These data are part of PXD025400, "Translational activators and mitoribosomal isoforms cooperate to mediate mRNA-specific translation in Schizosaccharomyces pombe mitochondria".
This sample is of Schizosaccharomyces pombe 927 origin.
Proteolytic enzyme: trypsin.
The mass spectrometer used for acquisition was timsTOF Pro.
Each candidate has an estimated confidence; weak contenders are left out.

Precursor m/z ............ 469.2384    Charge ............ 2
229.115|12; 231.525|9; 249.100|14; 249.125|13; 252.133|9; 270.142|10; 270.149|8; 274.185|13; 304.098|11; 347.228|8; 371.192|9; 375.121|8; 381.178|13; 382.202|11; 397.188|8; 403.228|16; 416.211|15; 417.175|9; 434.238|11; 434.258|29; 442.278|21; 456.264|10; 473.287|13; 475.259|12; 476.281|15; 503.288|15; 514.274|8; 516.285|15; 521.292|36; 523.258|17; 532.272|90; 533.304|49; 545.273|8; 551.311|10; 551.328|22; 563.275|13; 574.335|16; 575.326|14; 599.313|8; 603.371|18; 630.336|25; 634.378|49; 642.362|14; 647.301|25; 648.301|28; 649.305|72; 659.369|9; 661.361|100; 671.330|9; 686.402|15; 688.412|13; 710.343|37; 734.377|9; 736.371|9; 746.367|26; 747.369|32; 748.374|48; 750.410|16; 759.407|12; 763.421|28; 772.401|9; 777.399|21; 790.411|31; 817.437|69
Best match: FEGAGTSLR
Estimated probability: 99%
Monoisotopic mass: 936.4665 Da
Mass error: -4.5 ppm
Intensity explained: 17%
Backbone bonds with an ion: 4 of 8
From protein: Ubiquitin fusion degradation protein 1 (ufd1, O42915)
Location: 312-320
Peaks accounted for:
mz,ion
249.125,a2+
476.281,y4+
516.285,y5-NH3+
533.304,y5+
661.361,y7+
772.401,y8-H2O+
790.411,y8+
Looks chimeric with: GMVDEEVR (2+, m/z 467.72): y3+ 403.228, y4+ 532.272, y5+ 647.301, y6+ 746.367